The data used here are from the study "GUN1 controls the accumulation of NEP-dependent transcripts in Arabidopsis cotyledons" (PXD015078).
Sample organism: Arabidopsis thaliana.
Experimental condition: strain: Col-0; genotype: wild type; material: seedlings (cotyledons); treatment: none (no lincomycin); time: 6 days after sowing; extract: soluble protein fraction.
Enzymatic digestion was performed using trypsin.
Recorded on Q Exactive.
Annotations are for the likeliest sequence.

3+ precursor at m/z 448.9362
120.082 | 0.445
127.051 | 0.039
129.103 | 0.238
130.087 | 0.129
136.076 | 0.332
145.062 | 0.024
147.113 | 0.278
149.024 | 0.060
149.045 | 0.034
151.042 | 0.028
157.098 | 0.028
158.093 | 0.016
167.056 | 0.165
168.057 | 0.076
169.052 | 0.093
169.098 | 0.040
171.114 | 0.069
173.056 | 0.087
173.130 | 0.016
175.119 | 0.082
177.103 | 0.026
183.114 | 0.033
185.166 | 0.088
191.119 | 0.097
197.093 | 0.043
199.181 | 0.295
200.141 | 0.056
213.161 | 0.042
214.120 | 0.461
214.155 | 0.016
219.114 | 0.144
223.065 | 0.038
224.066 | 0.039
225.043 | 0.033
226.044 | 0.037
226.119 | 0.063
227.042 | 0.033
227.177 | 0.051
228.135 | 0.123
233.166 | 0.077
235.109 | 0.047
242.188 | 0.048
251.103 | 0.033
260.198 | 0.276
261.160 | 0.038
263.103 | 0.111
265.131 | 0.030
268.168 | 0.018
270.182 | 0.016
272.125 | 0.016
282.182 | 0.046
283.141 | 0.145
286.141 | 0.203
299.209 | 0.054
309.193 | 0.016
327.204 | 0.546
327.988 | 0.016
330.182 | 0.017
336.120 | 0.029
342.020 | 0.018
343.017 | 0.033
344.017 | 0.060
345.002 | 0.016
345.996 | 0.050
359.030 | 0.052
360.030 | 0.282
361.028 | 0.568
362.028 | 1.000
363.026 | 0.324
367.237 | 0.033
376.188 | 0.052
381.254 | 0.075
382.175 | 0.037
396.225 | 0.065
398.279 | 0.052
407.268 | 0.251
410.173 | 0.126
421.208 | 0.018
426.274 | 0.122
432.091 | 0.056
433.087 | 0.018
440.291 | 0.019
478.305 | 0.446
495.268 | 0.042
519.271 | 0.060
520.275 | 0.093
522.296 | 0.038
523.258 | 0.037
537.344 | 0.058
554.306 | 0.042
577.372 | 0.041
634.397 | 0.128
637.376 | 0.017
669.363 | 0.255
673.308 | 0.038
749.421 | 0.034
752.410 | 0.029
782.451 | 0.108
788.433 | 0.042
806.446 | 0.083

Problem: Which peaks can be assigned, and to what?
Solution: 120.082 = imm(F), 129.103 = y1-H2O, 130.087 = y1-NH3, 147.113 = y1, 197.093 = b2-NH3, 214.120 = b2, 228.135 = internal-GVA, 242.188 = y2-H2O, 260.198 = y2, 270.182 = internal-VIG, 272.125 = internal-DGV, 286.141 = internal-IGD, 299.209 = a3, 309.193 = b3-H2O, 327.204 = b3, 398.279 = a4, 407.268 = y3, 426.274 = b4, 440.291 = internal-NLVI, 478.305 = y4, 577.372 = y5, 634.397 = y6, 749.421 = y7, 788.433 = y8-H2O, 806.446 = y8

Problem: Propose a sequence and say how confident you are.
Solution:
1. VNLVIGDGVAFLK, 99%